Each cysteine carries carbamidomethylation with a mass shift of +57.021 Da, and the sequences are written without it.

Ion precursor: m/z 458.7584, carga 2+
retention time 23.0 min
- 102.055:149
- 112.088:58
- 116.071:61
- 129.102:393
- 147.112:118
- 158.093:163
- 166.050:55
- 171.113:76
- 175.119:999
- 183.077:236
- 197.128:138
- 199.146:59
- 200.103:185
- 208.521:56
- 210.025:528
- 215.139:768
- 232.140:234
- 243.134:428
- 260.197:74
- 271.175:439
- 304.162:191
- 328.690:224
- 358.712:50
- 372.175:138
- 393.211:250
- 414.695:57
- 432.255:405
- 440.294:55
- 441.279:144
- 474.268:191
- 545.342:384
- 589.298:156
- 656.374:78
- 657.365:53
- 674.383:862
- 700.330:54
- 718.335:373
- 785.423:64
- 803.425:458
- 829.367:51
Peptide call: LEEIKER - 99%
Mods: none
Chemical formula: C39H69N11O14
Precursor mass error: -0.3 ppm
Intensity explained: 59%
Order not fixed by the main ion series: none
Ions assigned:
- 102.055:149 [imm(E)]
- 112.088:58 [imm(R-NH3)]
- 116.071:61 [n/a]
- 129.102:393 [n/a]
- 147.112:118 [n/a]
- 158.093:163 [y1-NH3]
- 166.050:55 [n/a]
- 171.113:76 [n/a]
- 175.119:999 [y1]
- 183.077:236 [n/a]
- 197.128:138 [n/a]
- 199.146:59 [n/a]
- 200.103:185 [n/a]
- 208.521:56 [n/a]
- 210.025:528 [n/a]
- 215.139:768 [a2]
- 232.140:234 [n/a]
- 243.134:428 [b2]
- 260.197:74 [n/a]
- 271.175:439 [n/a]
- 304.162:191 [y2]
- 328.690:224 [y5-H2O²⁺]
- 358.712:50 [n/a]
- 372.175:138 [b3]
- 393.211:250 [y6-H2O²⁺]
- 414.695:57 [n/a]
- 432.255:405 [y3]
- 440.294:55 [n/a]
- 441.279:144 [n/a]
- 474.268:191 [n/a]
- 545.342:384 [y4]
- 589.298:156 [n/a]
- 656.374:78 [y5-H2O]
- 657.365:53 [n/a]
- 674.383:862 [y5]
- 700.330:54 [n/a]
- 718.335:373 [n/a]
- 785.423:64 [n/a]
- 803.425:458 [y6]
- 829.367:51 [n/a]

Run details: organism=Homo sapiens. The sample: run type: fraction series; material: kidney cortex biopsy, pooled; fraction: gel slice 03. The proteins had been digested by trypsin. These spectra were measured on Q Exactive HF.